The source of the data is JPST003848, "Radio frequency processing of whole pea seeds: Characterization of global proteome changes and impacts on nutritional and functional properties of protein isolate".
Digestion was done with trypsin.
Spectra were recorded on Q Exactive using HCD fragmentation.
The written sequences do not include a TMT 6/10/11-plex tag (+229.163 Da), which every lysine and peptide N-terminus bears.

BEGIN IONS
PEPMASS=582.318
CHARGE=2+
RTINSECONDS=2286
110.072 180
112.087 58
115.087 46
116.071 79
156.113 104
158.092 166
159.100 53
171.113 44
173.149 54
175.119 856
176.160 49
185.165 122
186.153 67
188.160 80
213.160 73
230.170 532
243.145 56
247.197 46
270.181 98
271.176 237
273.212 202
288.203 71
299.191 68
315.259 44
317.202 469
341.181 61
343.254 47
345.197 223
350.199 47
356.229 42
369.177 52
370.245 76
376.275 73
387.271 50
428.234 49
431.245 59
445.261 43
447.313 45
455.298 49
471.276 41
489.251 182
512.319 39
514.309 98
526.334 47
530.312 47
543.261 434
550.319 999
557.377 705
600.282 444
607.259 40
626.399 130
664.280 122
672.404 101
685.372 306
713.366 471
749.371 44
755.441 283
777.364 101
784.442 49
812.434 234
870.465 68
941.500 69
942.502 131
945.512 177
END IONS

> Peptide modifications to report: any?
Yes; oxidation on M2.

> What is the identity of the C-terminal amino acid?
The residue is arginine (R).

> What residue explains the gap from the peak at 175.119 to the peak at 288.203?
Gap of 113.084 observed, consistent with residue mass 113.084 for leucine or isoleucine (L/I).

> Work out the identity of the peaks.
175.119,y1 +R
288.203,y2 +I
387.271,y3 +V
557.377,y5 +GI
672.404,y6 +D
345.197,b1 +D
607.259,b3 +M(ox)D
664.280,b4 +G
777.364,b5 +I
158.092,y1-NH3
271.176,y2-NH3
370.245,y3-NH3
755.441,y7-CH4SO
428.234,b2-CH4SO
543.261,b3-CH4SO
600.282,b4-CH4SO
713.366,b5-CH4SO
812.434,b6-CH4SO
317.202,a1
749.371,a5
550.319,precursor-CH4SO++
270.181,internal GIV
112.087,imm. R-NH3
230.170,whole tag

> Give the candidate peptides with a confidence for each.
  DM(ox)DGIVIR, 0.99

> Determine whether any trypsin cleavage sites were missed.
No site was missed.

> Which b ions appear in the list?
b1, b3, b4 and b5.

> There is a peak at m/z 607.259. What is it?
m/z 607.259 represents b3, namely the first 3 residues (DMD), charge 1+.